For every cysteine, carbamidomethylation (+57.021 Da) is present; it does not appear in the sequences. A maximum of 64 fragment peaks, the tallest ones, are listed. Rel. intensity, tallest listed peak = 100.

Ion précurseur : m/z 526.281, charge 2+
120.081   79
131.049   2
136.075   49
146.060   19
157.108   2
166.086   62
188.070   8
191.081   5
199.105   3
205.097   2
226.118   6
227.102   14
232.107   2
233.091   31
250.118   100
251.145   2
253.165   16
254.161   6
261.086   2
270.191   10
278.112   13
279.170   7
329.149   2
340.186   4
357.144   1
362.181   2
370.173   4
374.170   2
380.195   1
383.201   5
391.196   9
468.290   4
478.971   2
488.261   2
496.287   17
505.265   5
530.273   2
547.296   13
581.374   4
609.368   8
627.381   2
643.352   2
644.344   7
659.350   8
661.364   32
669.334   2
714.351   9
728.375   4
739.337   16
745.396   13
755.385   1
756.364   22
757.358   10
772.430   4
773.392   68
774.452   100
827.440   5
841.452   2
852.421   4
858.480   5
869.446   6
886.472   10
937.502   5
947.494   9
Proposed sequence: NYIRPEIF
Posterior probability: 0.99
PTMs: none
Molecular formula: C50H74N12O13
Calculated monoisotopic mass: 1050.5498 Da
Intensity explained: 77%
Backbone bonds with an ion: 7 of 7
Protein's organism: Homo sapiens
Precursor neutral mass: 1050.547 Da
Assigned peaks: 120.081: Imm-F; 136.075: Imm-Y; 166.086: y1; 199.105: internal PE-CO; 227.102: internal PE; 250.118: a2; 254.161: internal RP; 261.086: b2-NH3; 270.191: internal IR; 278.112: b2; 279.170: y2; 340.186: internal PEI; 374.170: b3-NH3; 383.201: internal RPE; 391.196: b3; 496.287: internal IRPE; 505.265: y4; 530.273: b4-NH3; 547.296: b4; 643.352: y5-H2O; 644.344: b5; 661.364: y5; 745.396: a6; 755.385: b6-H2O; 756.364: b6-NH3; 773.392: b6; 774.452: y6; 858.480: a7; 869.446: b7-NH3; 886.472: b7; 937.502: y7

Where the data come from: The sample originates from Homo sapiens. Note that fragmentation was by HCD.